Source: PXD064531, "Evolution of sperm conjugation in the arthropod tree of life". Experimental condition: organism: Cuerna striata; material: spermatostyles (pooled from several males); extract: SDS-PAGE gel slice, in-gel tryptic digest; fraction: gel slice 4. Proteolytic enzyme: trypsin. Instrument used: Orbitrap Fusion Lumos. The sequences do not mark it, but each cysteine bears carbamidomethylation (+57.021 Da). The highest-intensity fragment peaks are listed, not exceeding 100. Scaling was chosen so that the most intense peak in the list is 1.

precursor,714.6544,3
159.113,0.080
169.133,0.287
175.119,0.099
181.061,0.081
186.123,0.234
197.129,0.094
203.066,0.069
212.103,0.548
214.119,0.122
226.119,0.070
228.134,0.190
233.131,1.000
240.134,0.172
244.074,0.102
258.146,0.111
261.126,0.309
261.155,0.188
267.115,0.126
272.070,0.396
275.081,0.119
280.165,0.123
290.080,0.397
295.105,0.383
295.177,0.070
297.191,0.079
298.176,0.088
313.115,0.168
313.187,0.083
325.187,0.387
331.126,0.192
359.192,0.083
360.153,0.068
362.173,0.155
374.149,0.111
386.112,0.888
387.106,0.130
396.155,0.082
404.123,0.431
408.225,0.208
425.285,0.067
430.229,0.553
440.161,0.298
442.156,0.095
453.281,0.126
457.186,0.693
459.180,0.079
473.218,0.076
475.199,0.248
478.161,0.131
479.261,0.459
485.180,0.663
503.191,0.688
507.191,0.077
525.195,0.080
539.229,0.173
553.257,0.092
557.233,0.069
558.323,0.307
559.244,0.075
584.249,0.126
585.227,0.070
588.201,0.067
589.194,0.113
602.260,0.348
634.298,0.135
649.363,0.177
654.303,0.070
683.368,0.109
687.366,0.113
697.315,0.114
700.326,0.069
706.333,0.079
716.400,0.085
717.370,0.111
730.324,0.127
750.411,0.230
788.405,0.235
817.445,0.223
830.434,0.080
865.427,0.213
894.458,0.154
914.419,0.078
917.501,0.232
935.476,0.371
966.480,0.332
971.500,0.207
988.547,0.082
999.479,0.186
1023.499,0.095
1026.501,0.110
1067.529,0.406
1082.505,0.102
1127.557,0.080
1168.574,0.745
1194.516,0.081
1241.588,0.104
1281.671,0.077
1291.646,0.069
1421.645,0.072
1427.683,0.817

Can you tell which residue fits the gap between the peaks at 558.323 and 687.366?
They sit 129.043 apart, and that matches glutamate (E) (residue mass 129.043).

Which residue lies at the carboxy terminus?
Serine [S].

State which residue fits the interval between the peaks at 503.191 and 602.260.
The gap is 99.069, which matches valine (V), residue mass 99.068.

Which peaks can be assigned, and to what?
mz,ion
272.070,b2-H2O
290.080,b2
313.115,int QSD-H2O
313.187,int NVV
325.187,int PNI
331.126,int QSD
359.192,int TEK
374.149,int CNV
386.112,b3-H2O
396.155,int M(ox)FT
404.123,b3
430.229,y4
453.281,int KPNI
459.180,int QSDQ
473.218,int CNVV
475.199,a4
478.161,int SDQM(ox)
485.180,b4-H2O
503.191,b4
558.323,y5
584.249,b5-H2O
585.227,b5-NH3
602.260,b5
654.303,y11-H2O²⁺
687.366,y6
730.324,b6
935.476,y8

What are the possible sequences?
ECNVVQSDQM(ox)FTEKPNIS 99%

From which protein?
Uncharacterized protein (g.13270, A0A1B6F1L2, Cuerna arida), residues 123 to 140.

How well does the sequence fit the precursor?
The calculated m/z comes out at 714.6541, for an error of +0.4 ppm.

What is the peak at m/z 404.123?
At m/z 404.123: b3, corresponding to the first 3 residues (ECN), charge 1+.

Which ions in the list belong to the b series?
b2, b3, b4, b5 and b6.